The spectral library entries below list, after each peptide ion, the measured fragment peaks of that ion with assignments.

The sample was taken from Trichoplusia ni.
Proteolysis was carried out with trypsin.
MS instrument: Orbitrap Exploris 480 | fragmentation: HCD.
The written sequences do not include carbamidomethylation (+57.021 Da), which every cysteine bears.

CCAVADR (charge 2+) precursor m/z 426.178
684.383 1.000
755.421 0.937
141.103 0.518
169.098 0.486
613.346 0.445
531.292 0.410 = y_5
542.308 0.301
178.066 0.248
175.120 0.221 = y_1
361.184 0.203 = y_3
240.136 0.198
133.044 0.196 = a_1
460.253 0.177 = y_4
471.271 0.162
691.323 0.146 = y_6
255.147 0.123
311.173 0.076
321.071 0.075 = b_2
272.174 0.072
139.051 0.060
392.109 0.058 = b_3
143.083 0.048
417.177 0.045 = parent-H2O(2+)
204.082 0.041
301.098 0.041
290.148 0.034 = y_2
214.120 0.034
344.159 0.032 = y_3-NH3
283.178 0.031
304.044 0.030
285.157 0.029
293.075 0.029 = a_2
143.119 0.028
161.039 0.027
674.298 0.027 = y_6-NH3
230.061 0.026
400.232 0.026
141.110 0.026
213.034 0.026
276.049 0.024
Match confidence: very strong

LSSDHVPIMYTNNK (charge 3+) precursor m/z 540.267
639.315 1.000 = b_6
980.493 0.757 = b_9
770.355 0.503 = y_6
476.250 0.404 = y_4
427.160 0.392 = SSDH internal
526.229 0.384
136.077 0.337 = Y immonium
340.127 0.283 = SDH internal
183.151 0.249 = PI-CO internal
173.130 0.247 = a_2
261.157 0.211 = y_2
375.201 0.186 = y_3
498.235 0.180
512.249 0.179
129.103 0.175 = y_1-H2O
736.372 0.174 = b_7
439.196 0.164 = SDHV internal
399.165 0.160
611.320 0.152 = a_6
849.456 0.145 = b_8
963.468 0.133 = y_8-NH3
211.145 0.124 = PI internal
962.474 0.120 = b_9-H2O
201.124 0.114 = b_2
753.364 0.104 = y_13(2+)
354.690 0.098
621.300 0.096 = b_6-H2O
883.438 0.094 = y_7
320.160 0.087 = b_6(2+)
322.117 0.084 = SDH-H2O internal
228.136 0.076
358.175 0.075 = y_3-NH3
267.118 0.074
622.295 0.074
147.114 0.074 = y_1
216.100 0.070 = TN internal
237.136 0.070 = HV internal
459.224 0.070 = y_4-NH3
368.688 0.066 = b_7(2+)
342.188 0.066 = PIM internal
Match confidence: very strong

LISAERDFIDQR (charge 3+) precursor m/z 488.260
303.179 1.000 = y_2
618.806 0.909 = y_10(2+)
934.432 0.662
199.182 0.600 = a_2
675.348 0.187 = y_11(2+)
1047.517 0.125
175.120 0.108 = y_1
227.177 0.078 = b_2
286.153 0.070 = y_2-NH3
678.367 0.060 = y_5
575.287 0.054 = y_9(2+)
559.250 0.053
793.395 0.050 = y_6
159.077 0.049 = SA internal
131.082 0.048 = SA-CO internal
819.405 0.045
285.169 0.045 = y_2-H2O
862.446 0.041
475.247 0.039 = y_7(2+)
269.126 0.039
609.803 0.035 = y_10-H2O(2+)
706.321 0.034
418.208 0.032 = y_3
932.472 0.031
1062.499 0.031
666.846 0.029
610.295 0.029 = y_10-NH3(2+)
1061.507 0.028 = y_8-NH3
847.398 0.027
791.412 0.026
268.143 0.026
647.321 0.025
462.235 0.023
158.094 0.020 = y_1-NH3
444.223 0.020 = SAER internal
776.363 0.018 = y_6-NH3
917.418 0.017
226.121 0.017
916.424 0.017
267.157 0.017
Match confidence: very strong